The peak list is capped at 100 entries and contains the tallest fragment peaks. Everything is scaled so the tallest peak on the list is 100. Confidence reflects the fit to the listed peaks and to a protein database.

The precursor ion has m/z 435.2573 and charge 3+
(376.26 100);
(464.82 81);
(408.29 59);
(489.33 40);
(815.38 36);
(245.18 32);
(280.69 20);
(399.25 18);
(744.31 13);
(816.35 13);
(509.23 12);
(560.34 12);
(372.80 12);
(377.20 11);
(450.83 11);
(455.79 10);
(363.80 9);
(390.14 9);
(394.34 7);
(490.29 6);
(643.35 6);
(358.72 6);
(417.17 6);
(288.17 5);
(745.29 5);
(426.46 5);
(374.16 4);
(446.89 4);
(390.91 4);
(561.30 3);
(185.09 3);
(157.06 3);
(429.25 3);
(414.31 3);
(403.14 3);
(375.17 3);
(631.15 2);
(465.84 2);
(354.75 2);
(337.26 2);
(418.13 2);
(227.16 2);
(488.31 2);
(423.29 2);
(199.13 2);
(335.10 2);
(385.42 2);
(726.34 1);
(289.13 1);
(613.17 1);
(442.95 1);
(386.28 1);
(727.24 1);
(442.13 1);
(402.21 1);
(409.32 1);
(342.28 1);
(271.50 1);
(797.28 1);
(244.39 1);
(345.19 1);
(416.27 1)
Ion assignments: 376.26 is y1 +K[TMT6plex], 489.33 is y2 +I, 245.18 is y2++, 560.34 is y3 +A, 280.69 is y3++, 631.15 is b6, 744.31 is b7 +L, 372.80 is b7++, 815.38 is b8 +A, 408.29 is b8++, 464.82 is b9++ +I, 363.80 is b7-H2O++, 399.25 is b8-H2O++, 455.79 is b9-H2O++, 429.25 is p-H2O+++, 377.20 is y1 iso1, 490.29 is y2 iso1, 561.30 is y3 iso1, 745.29 is b7 iso1, 816.35 is b8 iso1
Best hit: SAHFSTLAIK[TMT6plex]
Match probability: 98%
Modified residues: a TMT 6/10/11-plex tag on K10
Theoretical neutral mass: 1302.7499 Da
Error: +0.1 ppm
Measured neutral mass: 1302.750 Da
Order not fixed by the main ion series: S1-T6

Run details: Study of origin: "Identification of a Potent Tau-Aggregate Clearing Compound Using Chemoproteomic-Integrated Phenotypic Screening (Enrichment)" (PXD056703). Taxon: Homo sapiens. Sample details: strain: SH-SY5Y; material: cell lysate; extract: streptavidin enrichment of probe-labelled proteins. Enzymatic digestion was performed using trypsin. Tandem mass spectra were obtained on Orbitrap Fusion Lumos by means of CID fragmentation. Expect fragment mass errors of up to 0.5 m/z.